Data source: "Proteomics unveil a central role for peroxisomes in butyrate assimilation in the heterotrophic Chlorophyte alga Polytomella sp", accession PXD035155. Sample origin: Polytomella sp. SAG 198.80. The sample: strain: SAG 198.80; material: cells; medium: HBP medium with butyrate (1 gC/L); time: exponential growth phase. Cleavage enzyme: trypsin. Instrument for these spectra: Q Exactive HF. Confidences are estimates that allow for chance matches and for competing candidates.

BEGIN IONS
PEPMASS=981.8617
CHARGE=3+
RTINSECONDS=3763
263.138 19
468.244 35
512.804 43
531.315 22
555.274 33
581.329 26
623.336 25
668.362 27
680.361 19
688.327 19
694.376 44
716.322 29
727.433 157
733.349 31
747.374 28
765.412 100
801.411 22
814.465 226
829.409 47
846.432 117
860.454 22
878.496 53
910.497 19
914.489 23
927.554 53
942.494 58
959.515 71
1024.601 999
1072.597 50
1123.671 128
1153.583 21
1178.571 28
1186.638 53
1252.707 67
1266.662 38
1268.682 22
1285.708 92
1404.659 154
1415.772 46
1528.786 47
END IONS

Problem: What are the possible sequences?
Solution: VYLDAGNLLLNVNEYEVPISPVEAAIK (0.99)

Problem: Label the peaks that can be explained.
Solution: 531.315 (y5), 727.433 (y7), 814.465 (y8), 927.554 (y9), 1024.601 (y10), 512.804 (y10^2), 1123.671 (y11), 1252.707 (y12), 1415.772 (y13), 263.138 (b2), 733.349 (b7), 846.432 (b8), 959.515 (b9), 1072.597 (b10), 1186.638 (b11), 1285.708 (b12), 1528.786 (b14), 716.322 (b7-NH3), 829.409 (b8-NH3), 942.494 (b9-NH3), 1268.682 (b12-NH3), 468.244 (int. PVEAA), 581.329 (int. PVEAAI), 623.336 (int. PISPVE)

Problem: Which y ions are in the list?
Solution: y5, y7, y8, y9, y10, y11, y12 and y13.

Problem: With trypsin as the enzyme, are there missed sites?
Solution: None were missed.

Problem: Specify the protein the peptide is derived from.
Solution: Prohibitin (PPAR00522_LOCUS22143, A0A7S0VRM3, Polytomella parva), residues 279 to 305 (other genes whose proteins hold it: 1).